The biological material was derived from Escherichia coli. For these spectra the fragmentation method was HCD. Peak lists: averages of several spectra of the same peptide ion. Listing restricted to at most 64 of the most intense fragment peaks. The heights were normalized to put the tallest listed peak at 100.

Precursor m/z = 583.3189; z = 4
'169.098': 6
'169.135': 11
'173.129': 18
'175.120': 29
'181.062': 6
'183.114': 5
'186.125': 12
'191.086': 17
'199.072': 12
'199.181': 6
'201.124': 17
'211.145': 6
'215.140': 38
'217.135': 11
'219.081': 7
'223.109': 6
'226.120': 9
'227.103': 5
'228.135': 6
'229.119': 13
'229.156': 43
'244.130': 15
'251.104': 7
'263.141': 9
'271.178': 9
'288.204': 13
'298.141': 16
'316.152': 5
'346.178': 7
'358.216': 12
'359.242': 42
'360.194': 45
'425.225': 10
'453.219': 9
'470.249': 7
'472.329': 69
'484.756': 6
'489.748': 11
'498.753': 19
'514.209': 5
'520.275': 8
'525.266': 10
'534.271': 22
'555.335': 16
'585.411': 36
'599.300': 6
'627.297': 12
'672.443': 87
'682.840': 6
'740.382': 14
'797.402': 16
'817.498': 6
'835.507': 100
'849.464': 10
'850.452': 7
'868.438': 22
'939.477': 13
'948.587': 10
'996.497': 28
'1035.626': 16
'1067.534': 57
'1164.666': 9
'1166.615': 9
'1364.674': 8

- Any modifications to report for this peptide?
  No, none to report.

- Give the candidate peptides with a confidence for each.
  * SMTGHLLGAAGAVESIYSILALR [0.99]

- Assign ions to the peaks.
  y1 175.120; y2 288.204; y3 359.242; y4 472.329; y5 585.411; y6 672.443; y7 835.507; y8 948.587; y9 1035.626; y10 1164.666; b2 219.081; b5 514.209; b6 627.297; b7 740.382; b8 797.402; b9 868.438; b10 939.477; b11 996.497; b11(2+) 498.753; b12 1067.534; b12(2+) 534.271; b13 1166.615; y2-NH3 271.178; y7-H2O 817.498; b11-H2O(2+) 489.748; b12-H2O(2+) 525.266; b15-H2O 1364.674; b15-H2O(2+) 682.840; a2 191.086; a6 599.300; internal SI-CO 173.129; internal SI-H2O 183.114; internal SI 201.124; internal YS-CO 223.109; internal GAV 228.135; internal VE 229.119; internal YS 251.104; internal VES-H2O 298.141; internal VES 316.152

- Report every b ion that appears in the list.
  b2, b5, b6, b7, b8, b9, b10, b11, b12 and b13.

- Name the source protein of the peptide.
  3-oxoacyl-[acyl-carrier-protein] synthase 2 (fabF, P0AAI5), residues 337 to 359.